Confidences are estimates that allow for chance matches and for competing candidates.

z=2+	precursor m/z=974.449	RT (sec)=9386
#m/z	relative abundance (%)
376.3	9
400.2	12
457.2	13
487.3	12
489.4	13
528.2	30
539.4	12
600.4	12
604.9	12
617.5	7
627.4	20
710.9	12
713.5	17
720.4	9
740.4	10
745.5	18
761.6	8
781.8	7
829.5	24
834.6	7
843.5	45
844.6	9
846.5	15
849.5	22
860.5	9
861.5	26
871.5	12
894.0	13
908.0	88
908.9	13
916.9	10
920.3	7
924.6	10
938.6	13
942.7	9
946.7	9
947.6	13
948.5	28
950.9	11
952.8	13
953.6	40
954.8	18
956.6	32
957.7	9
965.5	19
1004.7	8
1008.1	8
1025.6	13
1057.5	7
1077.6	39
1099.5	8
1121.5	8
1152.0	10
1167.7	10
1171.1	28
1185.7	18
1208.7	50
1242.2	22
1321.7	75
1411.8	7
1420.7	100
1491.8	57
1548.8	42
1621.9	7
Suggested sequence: [TMT6plex]-MTEEEVEMLVAGHED 0.99
Molecular formula: C78[13C]4H131N18[15N]O31S2 | Explained intensity: 54% | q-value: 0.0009 | Protein: Myosin light polypeptide 6 (MYL6, P60660) | Taxon: Homo sapiens | Observed mass: 1946.883 Da | Peptide ends: one end was not made by the enzyme | Order not shown by the fragments: M1-E4
Fragment assignments: {"400.2": "y3", "457.2": "y4", "528.2": "y5", "627.4": "y6", "740.4": "y7", "871.5": "y8", "1099.5": "y10", "720.4": "b4", "849.5": "b5", "948.5": "b6", "1077.6": "b7", "1208.7": "b8", "1321.7": "b9", "1420.7": "b10", "1491.8": "b11", "1548.8": "b12", "843.5": "b13++", "908.0": "b14++", "834.6": "b13-H2O++", "965.5": "prec-H2O++"}

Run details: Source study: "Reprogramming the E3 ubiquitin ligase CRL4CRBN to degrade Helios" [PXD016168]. Origin (species): Homo sapiens. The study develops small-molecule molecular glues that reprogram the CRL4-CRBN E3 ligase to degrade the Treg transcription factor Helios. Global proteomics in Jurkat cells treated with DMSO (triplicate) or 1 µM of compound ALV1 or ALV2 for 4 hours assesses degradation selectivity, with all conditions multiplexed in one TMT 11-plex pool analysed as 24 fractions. Sample details: run type: fraction series; strain: Jurkat; material: cells; health: T-cell acute lymphoblastic leukemia cell line; time: 4 hours; tmt channels: vehicle (DMSO) x3, ALV1 1 µM, ALV2 1 µM; fraction: 22. Digested with trypsin. Instrument: Orbitrap Fusion Lumos (fragmentation by CID). Fragments were measured at unit resolution, so match them within 0.5 m/z.